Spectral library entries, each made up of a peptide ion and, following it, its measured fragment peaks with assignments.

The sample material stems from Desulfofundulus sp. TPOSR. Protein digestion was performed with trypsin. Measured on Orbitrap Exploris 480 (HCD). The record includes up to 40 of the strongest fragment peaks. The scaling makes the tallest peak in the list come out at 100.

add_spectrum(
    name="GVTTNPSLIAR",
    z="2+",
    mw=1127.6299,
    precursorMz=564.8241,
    m_z=np.array([101.071,110.072,129.103,136.076,142.123,147.113,157.098,175.121,185.093,187.145,201.124,215.140,216.099,237.135,244.166,246.157,258.146,303.215,424.195,533.309,596.296,596.799,631.817,632.319,656.412,682.841,725.435,730.856,731.350,739.363,739.863,770.456,825.412,826.415,871.505,954.461,955.461,972.553,1053.524,1054.529]),
    relInt=np.array([9.7,24.2,29.7,5.1,5.2,5.3,10.6,16.2,6.8,100.0,13.3,9.9,10.0,4.9,4.8,4.8,9.0,9.3,9.1,5.3,15.0,18.2,4.9,7.3,67.0,7.8,10.8,9.1,14.4,14.7,39.1,19.6,6.6,10.2,13.6,13.6,23.3,10.2,8.3,19.1]),
    annotation=["","","a2","","","","b2","y1","","","","","","","","y2","b3","","","","","","","","y6","","","","","","","y7","","","y8","","","y9","",""]
)
Certainty: 99%

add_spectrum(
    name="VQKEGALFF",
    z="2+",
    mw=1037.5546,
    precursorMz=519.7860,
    m_z=np.array([117.103,118.087,120.081,129.103,130.066,159.092,166.087,211.109,217.156,228.135,313.156,318.690,349.715,357.178,381.194,386.204,397.733,423.252,442.270,499.290,539.319,597.342,610.329,613.329,627.357,636.375,646.361,709.377,715.378,726.419,737.364,760.403,792.470,794.455,811.441,822.454,873.488,921.510,922.488,939.497]),
    relInt=np.array([8.9,9.6,100.0,14.8,13.8,12.0,37.3,5.0,11.8,11.4,21.8,4.7,7.3,9.3,10.2,5.4,4.6,4.6,5.6,27.2,4.9,16.9,5.6,5.6,4.9,7.1,11.3,5.1,4.7,17.8,5.4,6.3,6.5,6.3,20.2,45.5,4.5,8.9,8.0,5.0]),
    annotation=["","","imm. F","","","","y1","b2-NH3","","b2","y2","","","","","internal QKE","","","","","","","","b6","","","","","","b7","","","","","y7","","b8","","","y8"]
)
Certainty: 99%